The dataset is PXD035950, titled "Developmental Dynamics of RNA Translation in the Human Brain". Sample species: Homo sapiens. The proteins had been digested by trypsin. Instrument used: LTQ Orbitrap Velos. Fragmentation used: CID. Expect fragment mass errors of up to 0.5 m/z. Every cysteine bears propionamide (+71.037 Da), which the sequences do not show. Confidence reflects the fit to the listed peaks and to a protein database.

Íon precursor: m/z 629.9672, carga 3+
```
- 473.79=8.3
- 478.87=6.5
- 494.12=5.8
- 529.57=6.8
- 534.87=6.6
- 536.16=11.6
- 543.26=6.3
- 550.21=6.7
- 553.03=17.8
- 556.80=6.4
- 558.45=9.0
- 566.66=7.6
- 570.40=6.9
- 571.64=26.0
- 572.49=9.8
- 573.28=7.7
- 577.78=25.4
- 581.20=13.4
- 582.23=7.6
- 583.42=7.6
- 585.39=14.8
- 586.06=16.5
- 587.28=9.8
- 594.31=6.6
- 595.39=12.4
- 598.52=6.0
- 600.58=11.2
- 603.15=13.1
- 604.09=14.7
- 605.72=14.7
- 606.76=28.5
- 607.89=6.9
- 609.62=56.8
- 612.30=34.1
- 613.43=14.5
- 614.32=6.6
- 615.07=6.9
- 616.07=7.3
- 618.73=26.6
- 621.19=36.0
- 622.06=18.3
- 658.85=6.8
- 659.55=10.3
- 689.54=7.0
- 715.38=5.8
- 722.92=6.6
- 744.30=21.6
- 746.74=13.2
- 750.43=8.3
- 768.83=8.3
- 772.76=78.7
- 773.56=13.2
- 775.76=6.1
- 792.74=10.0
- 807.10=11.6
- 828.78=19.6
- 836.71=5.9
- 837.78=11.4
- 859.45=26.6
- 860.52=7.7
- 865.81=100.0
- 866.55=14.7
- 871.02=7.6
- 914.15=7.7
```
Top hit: TGAGGGGGSPCTKATPGSEPK
Match confidence: 90%
Mods: only the fixed ones; Chemical formula: C76H126N24O30S; Theoretical neutral mass: 1886.8792 Da; Share of listed intensity explained: 22%; Backbone bonds with an ion: 5 of 20; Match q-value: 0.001; From protein: Homeobox protein Hox-D11 (HOXD11, P31277); Location: 215-235; Order not shown by the fragments: T1-G2, A3-G5, G7-P10, C11-A14, T15-K21
Assigned peaks: [(865.81, "y19 2+"), (772.76, "y16 2+"), (744.30, "y15 2+"), (595.39, "y11 2+"), (715.38, "y7")]